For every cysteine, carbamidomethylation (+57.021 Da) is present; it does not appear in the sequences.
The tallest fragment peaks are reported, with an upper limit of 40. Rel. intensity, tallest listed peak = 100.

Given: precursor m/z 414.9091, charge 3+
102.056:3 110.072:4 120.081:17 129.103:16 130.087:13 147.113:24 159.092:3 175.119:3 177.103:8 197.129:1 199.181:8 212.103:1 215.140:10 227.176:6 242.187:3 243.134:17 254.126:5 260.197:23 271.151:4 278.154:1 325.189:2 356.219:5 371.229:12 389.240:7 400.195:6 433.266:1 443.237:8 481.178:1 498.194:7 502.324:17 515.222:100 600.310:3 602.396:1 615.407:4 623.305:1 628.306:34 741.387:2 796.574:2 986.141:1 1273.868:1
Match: NREDLLLELK - 99%
Mods: none
Chemical formula: C54H95N15O18
Calculated monoisotopic mass: 1241.6980 Da
Bond coverage: 8 of 9
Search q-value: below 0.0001
Stretches of unproven order: N1-R2
Assignments: imm(E) (102.056), y1-H2O (129.103), y1-NH3 (130.087), y1 (147.113), int(LL-CO) (199.181), int(LE-CO) (215.140), int(LL) (227.176), y2-H2O (242.187), int(LE) (243.134), b2-NH3 (254.126), y2 (260.197), b2 (271.151), int(LLE) (356.219), y3-H2O (371.229), y3 (389.240), b3 (400.195), b4-NH3 (498.194), y4 (502.324), b4 (515.222), a5 (600.310), y5 (615.407), b5 (628.306), b6 (741.387)

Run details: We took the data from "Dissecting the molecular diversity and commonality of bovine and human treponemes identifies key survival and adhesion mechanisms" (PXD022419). The proteins underwent trypsin digestion. MS/MS acquired on Q Exactive.